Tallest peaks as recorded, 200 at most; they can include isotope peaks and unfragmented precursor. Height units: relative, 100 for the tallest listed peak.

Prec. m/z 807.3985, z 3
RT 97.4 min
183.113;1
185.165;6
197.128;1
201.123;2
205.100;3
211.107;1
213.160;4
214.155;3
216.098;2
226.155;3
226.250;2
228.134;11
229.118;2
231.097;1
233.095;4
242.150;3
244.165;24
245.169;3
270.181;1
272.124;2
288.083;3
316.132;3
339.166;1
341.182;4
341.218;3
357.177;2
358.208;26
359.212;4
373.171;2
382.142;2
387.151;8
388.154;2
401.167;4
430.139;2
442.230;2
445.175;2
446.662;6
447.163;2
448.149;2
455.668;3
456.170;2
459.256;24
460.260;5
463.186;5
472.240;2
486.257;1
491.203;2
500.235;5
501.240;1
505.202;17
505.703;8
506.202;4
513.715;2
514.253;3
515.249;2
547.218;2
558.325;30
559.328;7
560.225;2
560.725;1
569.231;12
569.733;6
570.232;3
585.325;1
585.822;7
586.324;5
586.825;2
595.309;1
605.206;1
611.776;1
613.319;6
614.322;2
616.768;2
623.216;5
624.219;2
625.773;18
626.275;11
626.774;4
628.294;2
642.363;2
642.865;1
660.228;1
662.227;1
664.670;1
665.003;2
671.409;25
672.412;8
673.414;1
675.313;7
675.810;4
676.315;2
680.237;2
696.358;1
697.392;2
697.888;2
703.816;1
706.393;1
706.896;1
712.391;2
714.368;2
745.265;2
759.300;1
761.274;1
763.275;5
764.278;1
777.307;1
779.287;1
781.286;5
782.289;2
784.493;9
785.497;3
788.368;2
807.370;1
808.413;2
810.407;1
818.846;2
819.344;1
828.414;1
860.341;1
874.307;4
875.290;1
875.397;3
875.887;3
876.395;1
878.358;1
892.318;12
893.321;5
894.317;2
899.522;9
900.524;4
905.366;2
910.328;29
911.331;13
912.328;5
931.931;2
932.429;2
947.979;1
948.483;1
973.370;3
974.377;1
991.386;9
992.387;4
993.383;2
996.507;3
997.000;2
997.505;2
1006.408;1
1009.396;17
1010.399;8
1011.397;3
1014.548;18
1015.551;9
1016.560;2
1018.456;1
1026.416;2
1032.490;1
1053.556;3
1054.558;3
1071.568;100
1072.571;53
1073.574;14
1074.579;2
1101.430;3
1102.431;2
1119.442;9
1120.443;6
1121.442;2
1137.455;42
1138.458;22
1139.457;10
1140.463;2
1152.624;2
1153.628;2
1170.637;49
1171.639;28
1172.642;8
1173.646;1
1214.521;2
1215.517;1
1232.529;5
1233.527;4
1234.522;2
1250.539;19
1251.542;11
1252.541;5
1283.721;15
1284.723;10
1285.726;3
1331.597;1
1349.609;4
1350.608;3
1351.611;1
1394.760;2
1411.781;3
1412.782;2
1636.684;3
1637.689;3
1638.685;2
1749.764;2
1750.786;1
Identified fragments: 244.17 = y2+, 358.21 = y3+, 459.26 = y4+, 558.33 = y5+, 671.41 = y6+, 784.49 = y7+, 899.52 = y8+, 1014.55 = y9+, 1071.57 = y10+, 1170.64 = y11+, 585.82 = y11++, 1283.72 = y12+, 642.36 = y12++, 1411.78 = y13+, 706.39 = y13++, 233.10 = b2+, 463.19 = b4+, 623.22 = b5+, 680.24 = b6+, 781.29 = b7+, 910.33 = b8+, 1009.40 = b9+, 1137.46 = b10+, 1250.54 = b11+, 1349.61 = b12+, 1636.68 = b15+, 1749.76 = b16+, 226.16 = y2-H2O+, 341.18 = y3-NH3+, 442.23 = y4-NH3+, 1053.56 = y10-H2O+, 1152.62 = y11-H2O+, 1394.76 = y13-NH3+, 697.39 = y13-H2O++, 316.13 = b3-H2O+, 445.18 = b4-H2O+, 605.21 = b5-H2O+, 662.23 = b6-H2O+, 763.28 = b7-H2O+, 892.32 = b8-H2O+, 991.39 = b9-H2O+, 1119.44 = b10-H2O+, 1232.53 = b11-H2O+, 1331.60 = b12-H2O+, 205.10 = a2+, 183.11 = VT-H2O internal, 185.17 = IV-CO internal, 201.12 = VT internal, 211.11 = EV-H2O internal, 213.16 = IV internal, 214.16 = QI-CO internal, 216.10 = TN internal, 228.13 = VQ internal, 229.12 = EV internal, 231.10 = TE internal, 242.15 = QI internal, 270.18 = IVG internal, 272.12 = VGD internal, 288.08 = GDD internal, 339.17 = EVQ-H2O internal, 341.22 = VQI internal, 357.18 = EVQ internal, 387.15 = VGDD internal, 401.17 = GDDL internal, 448.15 = TEC(cam)G internal, 245.17 = y2+ 13C, 359.21 = y3+ 13C, 388.15 = VGDD internal 13C, 460.26 = y4+ 13C, 559.33 = y5+ 13C, 586.32 = y11++ 13C, 586.83 = y11++ 13C2, 624.22 = b5+ 13C, 642.87 = y12++ 13C, 672.41 = y6+ 13C, 673.41 = y6+ 13C2, 697.89 = y13-H2O++ 13C, 706.90 = y13++ 13C, 764.28 = b7-H2O+ 13C, 782.29 = b7+ 13C, 785.50 = y7+ 13C, 893.32 = b8-H2O+ 13C, 894.32 = b8-H2O+ 13C2, 900.52 = y8+ 13C, 911.33 = b8+ 13C, 912.33 = b8+ 13C2, 992.39 = b9-H2O+ 13C, 993.38 = b9-H2O+ 13C2, 1010.40 = b9+ 13C, 1011.40 = b9+ 13C2, 1015.55 = y9+ 13C, 1016.56 = y9+ 13C2, 1054.56 = y10-H2O+ 13C, 1072.57 = y10+ 13C, 1073.57 = y10+ 13C2, 1074.58 = y10+ 13C3, 1120.44 = b10-H2O+ 13C, 1121.44 = b10-H2O+ 13C2, 1138.46 = b10+ 13C, 1139.46 = b10+ 13C2, 1140.46 = b10+ 13C3, 1153.63 = y11-H2O+ 13C, 1171.64 = y11+ 13C, 1172.64 = y11+ 13C2, 1173.65 = y11+ 13C3, 1233.53 = b11-H2O+ 13C, 1234.52 = b11-H2O+ 13C2, 1251.54 = b11+ 13C, 1252.54 = b11+ 13C2, 1284.72 = y12+ 13C, 1285.73 = y12+ 13C2, 1350.61 = b12+ 13C, 1351.61 = b12+ 13C2, 1412.78 = y13+ 13C, 1637.69 = b15+ 13C, 1638.69 = b15+ 13C2
Best match: MTTEC(cam)GTEVQIVGDDLLVTNPK, high
Formula: C101H170N26O38S2
Calculated monoisotopic mass: 2419.1611 Da
Error: +5.2 ppm
Backbone bonds with an ion: 18 of 21
Neutral mass: 2419.174 Da

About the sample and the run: Material from Arabidopsis thaliana was analysed. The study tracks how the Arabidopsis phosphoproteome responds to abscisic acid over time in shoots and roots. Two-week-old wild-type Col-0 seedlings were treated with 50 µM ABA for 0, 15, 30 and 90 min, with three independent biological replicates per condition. Digestion: trypsin. Peptides were fragmented with HCD and the spectra were recorded on Q Exactive.